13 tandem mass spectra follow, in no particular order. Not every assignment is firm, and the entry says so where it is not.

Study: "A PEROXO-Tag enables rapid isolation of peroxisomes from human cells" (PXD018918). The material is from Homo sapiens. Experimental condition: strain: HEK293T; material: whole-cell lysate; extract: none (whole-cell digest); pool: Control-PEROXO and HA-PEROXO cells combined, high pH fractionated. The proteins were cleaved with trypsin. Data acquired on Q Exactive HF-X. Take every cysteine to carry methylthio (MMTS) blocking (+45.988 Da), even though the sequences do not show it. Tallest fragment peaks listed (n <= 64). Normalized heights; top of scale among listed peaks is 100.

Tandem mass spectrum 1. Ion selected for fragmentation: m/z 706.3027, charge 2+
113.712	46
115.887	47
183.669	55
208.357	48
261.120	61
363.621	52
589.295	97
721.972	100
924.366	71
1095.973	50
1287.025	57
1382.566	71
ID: YPLNCADPTSER
Match confidence: probable
Labelled peaks:
589.30,y5+
924.37,y8+
261.12,b2+

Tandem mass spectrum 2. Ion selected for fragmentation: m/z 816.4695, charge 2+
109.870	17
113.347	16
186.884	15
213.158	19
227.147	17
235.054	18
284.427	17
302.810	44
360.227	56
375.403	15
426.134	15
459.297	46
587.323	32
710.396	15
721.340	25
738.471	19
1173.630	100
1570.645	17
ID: IVFVPGCSIPLTIVK
Match confidence: possible
Labelled peaks:
1173.63,y11+
587.32,y11++
710.40,y13++
213.16,b2+
360.23,b3+
459.30,b4+

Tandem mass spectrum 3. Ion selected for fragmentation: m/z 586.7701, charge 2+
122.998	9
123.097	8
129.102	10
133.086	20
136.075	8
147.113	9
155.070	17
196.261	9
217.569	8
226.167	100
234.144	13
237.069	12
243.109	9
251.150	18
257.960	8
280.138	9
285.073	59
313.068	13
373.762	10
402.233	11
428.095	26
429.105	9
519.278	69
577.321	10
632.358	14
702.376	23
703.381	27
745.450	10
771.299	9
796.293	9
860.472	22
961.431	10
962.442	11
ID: CYDLIPTSSK
Match confidence: confident
Labelled peaks:
147.11,y1+
234.14,y2+
519.28,y5+
632.36,y6+
745.45,y7+
860.47,y8+
313.07,b2+
428.10,b3+
129.10,y1-H2O+
285.07,a2+
136.08,Y immonium

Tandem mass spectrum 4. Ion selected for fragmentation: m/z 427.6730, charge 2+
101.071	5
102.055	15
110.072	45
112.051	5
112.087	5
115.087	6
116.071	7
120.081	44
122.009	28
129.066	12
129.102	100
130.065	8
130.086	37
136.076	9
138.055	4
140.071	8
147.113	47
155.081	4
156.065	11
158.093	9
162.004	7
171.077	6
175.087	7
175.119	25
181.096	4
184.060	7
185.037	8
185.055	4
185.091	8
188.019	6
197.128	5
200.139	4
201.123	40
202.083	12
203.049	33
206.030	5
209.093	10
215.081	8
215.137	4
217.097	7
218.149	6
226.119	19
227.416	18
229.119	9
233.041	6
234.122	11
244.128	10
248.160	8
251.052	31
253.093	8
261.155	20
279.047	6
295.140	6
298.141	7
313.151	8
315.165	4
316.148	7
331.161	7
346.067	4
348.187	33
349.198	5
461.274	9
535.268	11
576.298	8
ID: CEDISNK
Match confidence: confident
Labelled peaks:
147.11,y1+
261.16,y2+
348.19,y3+
461.27,y4+
576.30,y5+
279.05,b2+
129.10,y1-H2O+
130.09,y1-NH3+
244.13,y2-NH3+
331.16,y3-NH3+
122.01,a1+
251.05,a2+
298.14,int. DIS-H2O
315.17,int. ISN
316.15,int. DIS
102.06,E immonium

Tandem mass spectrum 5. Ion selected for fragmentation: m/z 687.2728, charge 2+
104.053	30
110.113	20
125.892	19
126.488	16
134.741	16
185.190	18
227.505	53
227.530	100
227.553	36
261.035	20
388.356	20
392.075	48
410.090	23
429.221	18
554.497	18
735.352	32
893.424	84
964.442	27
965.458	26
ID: ECMAGTSGSEEVK
Match confidence: probable
Labelled peaks:
735.35,y7+
893.42,y9+
964.44,y10+
410.09,b3+
261.04,b2-H2O+
392.08,b3-H2O+
104.05,M immonium

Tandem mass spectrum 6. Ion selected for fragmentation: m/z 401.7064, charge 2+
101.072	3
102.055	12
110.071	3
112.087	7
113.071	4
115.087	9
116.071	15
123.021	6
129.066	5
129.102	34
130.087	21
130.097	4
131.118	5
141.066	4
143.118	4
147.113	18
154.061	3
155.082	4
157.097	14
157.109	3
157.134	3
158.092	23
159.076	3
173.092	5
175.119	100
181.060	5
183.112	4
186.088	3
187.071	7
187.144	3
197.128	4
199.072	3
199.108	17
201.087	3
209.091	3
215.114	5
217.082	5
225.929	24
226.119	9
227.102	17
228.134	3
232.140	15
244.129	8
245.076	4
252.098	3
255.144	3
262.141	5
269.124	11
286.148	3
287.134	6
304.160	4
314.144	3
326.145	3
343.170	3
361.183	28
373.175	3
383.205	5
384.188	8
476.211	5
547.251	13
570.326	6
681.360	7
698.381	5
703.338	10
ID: VGVADEGR
Match confidence: confident
Labelled peaks:
175.12,y1+
232.14,y2+
361.18,y3+
476.21,y4+
547.25,y5+
703.34,y7+
157.10,b2+
157.11,y1-H2O+
158.09,y1-NH3+
215.11,y2-NH3+
343.17,y3-H2O+
129.10,a2+
159.08,int. AD-CO
187.07,int. AD
217.08,int. DE-CO
228.13,int. GVA
245.08,int. DE
102.06,E immonium
112.09,R-NH3 immonium

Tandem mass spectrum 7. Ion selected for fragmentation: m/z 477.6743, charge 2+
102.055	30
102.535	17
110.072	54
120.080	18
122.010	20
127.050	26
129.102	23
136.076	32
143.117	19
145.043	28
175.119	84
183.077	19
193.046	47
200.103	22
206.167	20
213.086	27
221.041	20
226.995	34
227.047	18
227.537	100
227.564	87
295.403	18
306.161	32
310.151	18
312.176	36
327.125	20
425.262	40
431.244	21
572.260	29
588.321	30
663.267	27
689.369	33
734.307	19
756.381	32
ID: CAACQNPR
Match confidence: probable
Labelled peaks:
175.12,y1+
663.27,y5+
734.31,y6+
221.04,b2+
122.01,a1+
193.05,a2+

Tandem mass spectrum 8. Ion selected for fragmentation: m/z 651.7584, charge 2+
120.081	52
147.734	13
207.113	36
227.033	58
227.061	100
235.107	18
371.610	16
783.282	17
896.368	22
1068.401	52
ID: FSGDLDDQTCR
Match confidence: probable
Labelled peaks:
783.28,y6+
896.37,y7+
1068.40,y9+
235.11,b2+
207.11,a2+
120.08,F immonium

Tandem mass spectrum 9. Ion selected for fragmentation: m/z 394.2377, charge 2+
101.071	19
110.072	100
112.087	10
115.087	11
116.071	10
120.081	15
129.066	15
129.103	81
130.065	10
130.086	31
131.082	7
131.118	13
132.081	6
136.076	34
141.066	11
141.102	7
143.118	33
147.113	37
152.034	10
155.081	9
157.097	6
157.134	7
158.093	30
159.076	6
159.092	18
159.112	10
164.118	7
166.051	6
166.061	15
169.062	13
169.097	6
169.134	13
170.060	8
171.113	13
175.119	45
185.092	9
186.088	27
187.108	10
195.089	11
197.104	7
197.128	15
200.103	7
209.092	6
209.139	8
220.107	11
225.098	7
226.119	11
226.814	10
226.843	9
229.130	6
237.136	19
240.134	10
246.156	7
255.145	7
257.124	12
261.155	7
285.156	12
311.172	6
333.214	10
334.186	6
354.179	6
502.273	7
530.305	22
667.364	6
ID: VANAVSVK
Match confidence: probable
Labelled peaks:
147.11,y1+
333.21,y3+
171.11,b2+
285.16,b3+
129.10,y1-H2O+
130.09,y1-NH3+
143.12,a2+

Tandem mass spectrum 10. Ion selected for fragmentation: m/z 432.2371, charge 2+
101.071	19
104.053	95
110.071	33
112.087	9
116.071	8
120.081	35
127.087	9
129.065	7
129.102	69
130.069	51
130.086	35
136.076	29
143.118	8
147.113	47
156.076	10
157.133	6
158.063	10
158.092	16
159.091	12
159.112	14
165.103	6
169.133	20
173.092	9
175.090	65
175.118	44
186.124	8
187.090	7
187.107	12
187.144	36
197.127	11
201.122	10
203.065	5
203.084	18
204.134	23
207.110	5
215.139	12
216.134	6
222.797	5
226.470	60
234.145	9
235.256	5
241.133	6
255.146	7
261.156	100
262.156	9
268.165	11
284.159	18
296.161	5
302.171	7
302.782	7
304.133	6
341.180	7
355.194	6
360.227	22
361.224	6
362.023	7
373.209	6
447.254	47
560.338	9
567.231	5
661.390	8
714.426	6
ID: MATLSVGGK
Match confidence: confident
Labelled peaks:
147.11,y1+
204.13,y2+
261.16,y3+
360.23,y4+
447.25,y5+
560.34,y6+
661.39,y7+
203.08,b2+
304.13,b3+
129.10,y1-H2O+
130.09,y1-NH3+
186.12,y2-H2O+
187.11,y2-NH3+
714.43,y8-H2O+
175.09,a2+
173.09,int. AT
187.14,int. TL-CO
197.13,int. TL-H2O
201.12,int. LS
215.14,int. TL
284.16,int. TLS-H2O
302.17,int. TLS
373.21,int. ATLS
104.05,M immonium

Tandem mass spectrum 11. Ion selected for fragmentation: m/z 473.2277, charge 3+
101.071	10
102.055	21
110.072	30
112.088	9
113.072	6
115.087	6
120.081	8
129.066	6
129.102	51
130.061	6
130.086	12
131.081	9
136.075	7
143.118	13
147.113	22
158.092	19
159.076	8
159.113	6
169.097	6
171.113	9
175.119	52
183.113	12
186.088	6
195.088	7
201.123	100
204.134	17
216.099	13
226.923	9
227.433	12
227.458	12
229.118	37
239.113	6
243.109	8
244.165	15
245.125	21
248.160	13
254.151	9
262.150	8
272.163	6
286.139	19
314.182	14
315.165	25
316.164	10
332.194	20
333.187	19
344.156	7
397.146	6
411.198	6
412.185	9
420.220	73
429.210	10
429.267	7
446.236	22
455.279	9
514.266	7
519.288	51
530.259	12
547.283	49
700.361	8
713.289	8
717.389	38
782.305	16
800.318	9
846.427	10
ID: NTTHGSDSVVSASR
Match confidence: confident
Labelled peaks:
175.12,y1+
262.15,y2+
333.19,y3+
420.22,y4+
519.29,y5+
216.10,b2+
713.29,b7+
800.32,b8+
158.09,y1-NH3+
245.13,y2-NH3+
316.16,y3-NH3+
782.31,b8-H2O+
397.15,int. HGSD
110.07,H immonium
112.09,R-NH3 immonium

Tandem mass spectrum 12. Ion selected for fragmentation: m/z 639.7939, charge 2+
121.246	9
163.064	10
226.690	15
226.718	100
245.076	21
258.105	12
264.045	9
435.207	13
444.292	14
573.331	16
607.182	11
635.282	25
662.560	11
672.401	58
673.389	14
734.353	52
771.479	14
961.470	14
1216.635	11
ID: DECNVVEVVAR
Match confidence: confident
Labelled peaks:
444.29,y4+
573.33,y5+
672.40,y6+
245.08,b2+
607.18,b5+

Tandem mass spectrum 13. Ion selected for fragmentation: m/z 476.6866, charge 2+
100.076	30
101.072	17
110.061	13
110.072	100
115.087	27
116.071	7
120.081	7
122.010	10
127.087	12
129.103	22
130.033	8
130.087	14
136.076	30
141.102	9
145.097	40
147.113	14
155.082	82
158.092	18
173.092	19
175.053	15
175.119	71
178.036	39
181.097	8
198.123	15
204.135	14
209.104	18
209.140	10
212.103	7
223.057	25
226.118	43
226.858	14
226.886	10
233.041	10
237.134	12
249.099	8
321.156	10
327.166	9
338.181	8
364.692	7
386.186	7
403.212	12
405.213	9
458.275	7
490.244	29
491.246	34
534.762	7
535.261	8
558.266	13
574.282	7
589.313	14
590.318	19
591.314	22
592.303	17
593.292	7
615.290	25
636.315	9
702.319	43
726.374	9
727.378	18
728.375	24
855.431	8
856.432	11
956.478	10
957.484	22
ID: CTSGGYYR
Match confidence: confident
Labelled peaks:
175.12,y1+
338.18,y2+
558.27,y4+
615.29,y5+
702.32,y6+
158.09,y1-NH3+
321.16,y2-NH3+
233.04,b2-H2O+
122.01,a1+
223.06,a2+
136.08,Y immonium